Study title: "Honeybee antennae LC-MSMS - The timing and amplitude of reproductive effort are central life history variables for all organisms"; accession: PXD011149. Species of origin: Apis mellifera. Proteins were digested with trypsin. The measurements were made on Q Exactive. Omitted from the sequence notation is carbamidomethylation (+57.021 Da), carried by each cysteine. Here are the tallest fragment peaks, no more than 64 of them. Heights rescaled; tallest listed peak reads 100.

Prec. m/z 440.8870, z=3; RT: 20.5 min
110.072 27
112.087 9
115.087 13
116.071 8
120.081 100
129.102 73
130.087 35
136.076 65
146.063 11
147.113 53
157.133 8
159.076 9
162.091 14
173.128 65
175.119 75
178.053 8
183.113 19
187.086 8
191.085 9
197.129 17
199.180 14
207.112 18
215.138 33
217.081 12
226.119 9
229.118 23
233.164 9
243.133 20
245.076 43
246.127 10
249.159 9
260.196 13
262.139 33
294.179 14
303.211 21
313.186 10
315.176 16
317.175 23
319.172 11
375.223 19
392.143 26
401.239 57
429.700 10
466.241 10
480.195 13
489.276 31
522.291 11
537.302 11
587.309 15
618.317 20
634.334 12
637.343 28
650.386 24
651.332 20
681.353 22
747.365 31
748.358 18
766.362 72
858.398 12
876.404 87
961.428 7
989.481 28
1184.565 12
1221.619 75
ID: MSLIEEEGEKR
How sure: firm
Other possibilities: none found
Modified residues: none
Calculated mass: 1319.6391 Da
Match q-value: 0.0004
Source protein: Alpha-1,4 glucan phosphorylase (409267, A0A7M7GQ45)
Residues: 429-439
Taxon: Apis mellifera
Neutral mass: 1319.639 Da
Annotation: 112.09 (immonium R-NH3), 175.12 (y1), 191.09 (a2), 303.21 (y2), 429.70 (y7-H2O²⁺), 489.28 (y4), 618.32 (y5), 747.37 (y6), 858.40 (y7-H2O), 876.40 (y7), 989.48 (y8)